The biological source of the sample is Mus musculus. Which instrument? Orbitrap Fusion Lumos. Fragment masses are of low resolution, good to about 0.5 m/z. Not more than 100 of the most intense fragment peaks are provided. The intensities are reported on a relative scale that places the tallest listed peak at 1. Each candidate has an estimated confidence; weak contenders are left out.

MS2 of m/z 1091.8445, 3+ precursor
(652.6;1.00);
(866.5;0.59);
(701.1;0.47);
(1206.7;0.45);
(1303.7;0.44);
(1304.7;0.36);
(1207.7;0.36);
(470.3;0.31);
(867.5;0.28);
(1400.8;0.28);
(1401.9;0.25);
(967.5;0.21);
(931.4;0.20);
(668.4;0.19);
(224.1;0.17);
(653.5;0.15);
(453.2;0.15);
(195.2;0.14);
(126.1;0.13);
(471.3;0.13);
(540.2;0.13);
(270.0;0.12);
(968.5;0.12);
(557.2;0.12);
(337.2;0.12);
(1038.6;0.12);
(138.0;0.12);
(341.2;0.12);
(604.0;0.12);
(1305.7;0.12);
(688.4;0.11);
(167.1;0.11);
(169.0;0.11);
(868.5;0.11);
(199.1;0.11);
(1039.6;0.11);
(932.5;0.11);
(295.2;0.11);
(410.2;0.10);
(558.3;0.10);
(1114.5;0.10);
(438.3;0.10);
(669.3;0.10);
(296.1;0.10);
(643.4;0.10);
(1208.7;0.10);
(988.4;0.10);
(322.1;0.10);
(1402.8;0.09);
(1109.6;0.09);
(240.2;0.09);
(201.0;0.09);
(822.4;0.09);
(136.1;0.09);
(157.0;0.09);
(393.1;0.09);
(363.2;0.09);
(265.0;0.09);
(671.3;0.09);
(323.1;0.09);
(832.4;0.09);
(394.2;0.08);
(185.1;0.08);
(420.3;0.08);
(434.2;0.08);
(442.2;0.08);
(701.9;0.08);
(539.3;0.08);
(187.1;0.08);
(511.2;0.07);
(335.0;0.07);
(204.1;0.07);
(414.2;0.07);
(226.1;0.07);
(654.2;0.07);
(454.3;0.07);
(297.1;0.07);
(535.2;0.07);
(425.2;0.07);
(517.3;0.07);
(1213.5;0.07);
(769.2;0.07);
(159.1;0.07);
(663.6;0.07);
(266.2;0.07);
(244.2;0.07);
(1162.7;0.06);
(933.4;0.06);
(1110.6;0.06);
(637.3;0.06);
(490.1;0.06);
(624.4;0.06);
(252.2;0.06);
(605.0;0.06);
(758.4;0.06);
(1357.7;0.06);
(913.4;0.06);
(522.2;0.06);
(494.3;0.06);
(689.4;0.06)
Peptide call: S[Phospho]PGAFDMSGVGGSLAESVGSPPPAATPTPTPPTR
Match probability: 0.95
PTMs: phosphorylation on S1 | Chemical formula: C138H218N37O51PS | Theoretical neutral mass: 3272.5061 Da | Cleavages seen: 15 of 33 | Source protein: Epsin-1 (Epn1, Q80VP1) | Position in protein: 434-467 | Residues the ladder does not order: S1-P2, D6-S17, V18-S20, P27-T28, P29-T30, P32-R34
Peak labels:
  167.1 b2-H3PO4
  187.1 y3(2+)
  224.1 b3-H3PO4
  265.0 b2
  295.2 b4-H3PO4
  322.1 b3
  393.1 b4
  442.2 b5-H3PO4
  453.2 y4-NH3
  470.3 y4
  471.3 y4 13C
  522.2 b5-H2O
  540.2 b5
  557.2 b6-H3PO4
  604.0 y12(2+)
  637.3 b6-H2O
  652.6 y13(2+)
  668.4 y6
  669.3 y6 13C
  688.4 b7-H3PO4
  689.4 b7-H3PO4 13C
  701.1 y14(2+)
  822.4 y17(2+)
  832.4 b9-H3PO4
  866.5 y8
  867.5 y8 13C
  931.4 b10-H3PO4
  932.5 b10-H3PO4 13C
  967.5 y9
  968.5 y9 13C
  988.4 b11-H3PO4
  1038.6 y10
  1109.6 y11
  1110.6 y11 13C
  1206.7 y12
  1207.7 y12 13C
  1303.7 y13
  1304.7 y13 13C
  1400.8 y14
  1401.9 y14 13C